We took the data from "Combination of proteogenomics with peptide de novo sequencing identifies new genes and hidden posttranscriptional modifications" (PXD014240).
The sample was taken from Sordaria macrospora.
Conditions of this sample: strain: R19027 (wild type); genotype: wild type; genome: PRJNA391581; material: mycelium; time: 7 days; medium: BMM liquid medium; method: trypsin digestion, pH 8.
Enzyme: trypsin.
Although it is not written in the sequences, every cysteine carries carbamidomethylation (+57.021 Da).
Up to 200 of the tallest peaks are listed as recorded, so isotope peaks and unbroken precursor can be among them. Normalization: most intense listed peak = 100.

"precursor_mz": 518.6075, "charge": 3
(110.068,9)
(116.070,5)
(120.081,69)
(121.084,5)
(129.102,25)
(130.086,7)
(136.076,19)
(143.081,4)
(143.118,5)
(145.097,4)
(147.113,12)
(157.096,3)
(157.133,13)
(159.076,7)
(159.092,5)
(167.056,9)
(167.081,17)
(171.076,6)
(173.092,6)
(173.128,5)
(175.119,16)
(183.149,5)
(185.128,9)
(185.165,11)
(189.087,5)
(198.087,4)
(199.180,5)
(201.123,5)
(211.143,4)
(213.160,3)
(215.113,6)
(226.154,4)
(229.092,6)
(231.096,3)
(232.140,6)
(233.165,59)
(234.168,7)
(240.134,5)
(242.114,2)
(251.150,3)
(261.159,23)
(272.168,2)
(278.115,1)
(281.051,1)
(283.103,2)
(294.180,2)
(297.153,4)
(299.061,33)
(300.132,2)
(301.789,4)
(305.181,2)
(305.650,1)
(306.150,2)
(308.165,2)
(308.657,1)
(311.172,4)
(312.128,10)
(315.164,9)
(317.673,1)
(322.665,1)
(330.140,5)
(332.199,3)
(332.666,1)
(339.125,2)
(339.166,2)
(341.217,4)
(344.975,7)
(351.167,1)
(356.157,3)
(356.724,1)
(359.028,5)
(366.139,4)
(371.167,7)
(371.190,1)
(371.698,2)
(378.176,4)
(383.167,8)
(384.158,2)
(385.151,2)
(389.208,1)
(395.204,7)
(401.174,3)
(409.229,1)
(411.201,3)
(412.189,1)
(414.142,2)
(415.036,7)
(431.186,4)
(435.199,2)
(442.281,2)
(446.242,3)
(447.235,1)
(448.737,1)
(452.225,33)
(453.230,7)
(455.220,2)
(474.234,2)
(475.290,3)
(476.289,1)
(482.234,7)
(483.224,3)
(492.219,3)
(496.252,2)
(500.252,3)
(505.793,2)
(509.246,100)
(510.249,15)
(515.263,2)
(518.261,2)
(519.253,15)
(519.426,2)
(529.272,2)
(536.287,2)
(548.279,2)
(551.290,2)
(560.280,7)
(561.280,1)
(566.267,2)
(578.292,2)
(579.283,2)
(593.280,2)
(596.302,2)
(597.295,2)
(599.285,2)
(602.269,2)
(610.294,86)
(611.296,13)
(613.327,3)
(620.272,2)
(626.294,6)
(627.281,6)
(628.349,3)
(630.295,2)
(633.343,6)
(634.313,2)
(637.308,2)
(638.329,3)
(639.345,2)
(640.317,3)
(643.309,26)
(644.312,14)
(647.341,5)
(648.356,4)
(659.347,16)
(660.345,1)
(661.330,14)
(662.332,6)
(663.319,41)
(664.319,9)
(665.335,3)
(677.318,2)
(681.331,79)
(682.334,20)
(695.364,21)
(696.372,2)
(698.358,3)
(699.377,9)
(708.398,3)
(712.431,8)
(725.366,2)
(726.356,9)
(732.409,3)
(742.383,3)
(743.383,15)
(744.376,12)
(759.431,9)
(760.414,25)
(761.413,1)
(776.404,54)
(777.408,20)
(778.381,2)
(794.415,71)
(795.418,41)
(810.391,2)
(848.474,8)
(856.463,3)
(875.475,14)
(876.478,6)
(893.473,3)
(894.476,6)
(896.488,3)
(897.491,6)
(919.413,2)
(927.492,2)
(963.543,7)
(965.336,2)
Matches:
- FLANNTVLATGGYGR (99%)
Modifications: none | Formula: C69H108N20O21 | Calculated monoisotopic mass: 1552.7998 Da | Error: +0.6 ppm | Bonds covered: 13 of 14 | Protein: Succinate dehydrogenase [ubiquinone] flavoprotein subunit, mitochondrial (SMACR_01605, A0A8S9A099) | Protein positions: 248-262 | Precursor neutral mass: 1552.801 Da
What each peak is: y(1) = 175.119, y(2) = 232.140, y(3) = 395.204, y(4) = 452.225, y(5) = 509.246, y(6) = 610.294, y(6)^2+ = 305.650, y(7) = 681.331, y(8) = 794.415, b(2) = 261.159, b(3) = 332.199, b(4) = 446.242, b(5) = 560.280, b(6) = 661.330, y(2)-17 = 215.113, y(3)-17 = 378.176, y(4)-17 = 435.199, y(5)-17 = 492.219, y(7)-18 = 663.319, y(8)-18 = 776.404, y(9)-18 = 875.475, y(13)-18^2+ = 638.329, y(14)-17^2+ = 695.364, b(7)-18 = 742.383, b(8)-17 = 856.463, b(9)-17 = 927.492, a(2) = 233.165, precursor^2+ = 777.408, int. AT-28 = 145.097, int. LA-28 = 157.133, int. TG = 159.076, int. AT = 173.092, int. TV-28 = 173.128, int. LA = 185.128, int. VL-28 = 185.165, int. TV = 201.123, int. VL = 213.160, int. NN = 229.092, int. GGY = 278.115, int. NTV-18 = 297.153, int. ANN = 300.132, int. NNT-18 = 312.128, int. NTV = 315.164, int. NNT = 330.140, imm F = 120.081, imm Y = 136.076, imm F 13C = 121.084, a(2) 13C = 234.168, y(4) 13C = 453.230, y(5) 13C = 510.249, b(5) 13C = 561.280, y(6) 13C = 611.296, b(6) 13C = 662.332, y(7)-18 13C = 664.319, y(7) 13C = 682.334, y(8) 13C = 795.418, y(9)-18 13C = 876.478